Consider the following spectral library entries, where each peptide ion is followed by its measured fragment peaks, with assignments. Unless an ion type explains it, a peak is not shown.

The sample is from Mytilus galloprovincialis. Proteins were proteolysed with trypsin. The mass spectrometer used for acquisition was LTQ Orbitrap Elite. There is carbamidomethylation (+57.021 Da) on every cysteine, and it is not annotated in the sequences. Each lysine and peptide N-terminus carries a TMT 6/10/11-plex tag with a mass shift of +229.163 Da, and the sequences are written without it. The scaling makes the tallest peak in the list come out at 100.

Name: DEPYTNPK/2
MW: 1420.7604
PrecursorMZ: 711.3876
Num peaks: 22
136.08 8 imm. Y
230.17 88 cleaved tag
345.20 66 b1
376.28 22 y1
446.25 60 a2
473.33 100 y2
474.24 64 b2
476.21 5 internal PYTN
571.29 21 b3
587.37 18 y3
688.42 14 y4
706.36 24 a4
734.36 19 b4
807.41 13 a5
817.39 11 b5-H2O
835.40 17 b5
851.48 5 y5
921.45 11 a6
931.43 5 b6-H2O
948.54 17 y6
949.44 26 b6
1421.77 19 precursor
Est. probability: 99%

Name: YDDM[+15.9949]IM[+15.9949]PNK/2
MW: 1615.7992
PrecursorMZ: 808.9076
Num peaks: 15
230.17 100 cleaved tag
365.24 20 a1
376.28 23 y1
393.23 15 b1
480.27 12 a2
490.32 8 y2
508.26 28 b2
587.37 63 y3
595.29 24 a3
623.29 80 b3
670.41 33 y4-CH4SO
706.32 30 b4-CH4SO
770.32 6 b4
783.49 9 y5-CH4SO
819.41 25 b5-CH4SO
Est. probability: 99%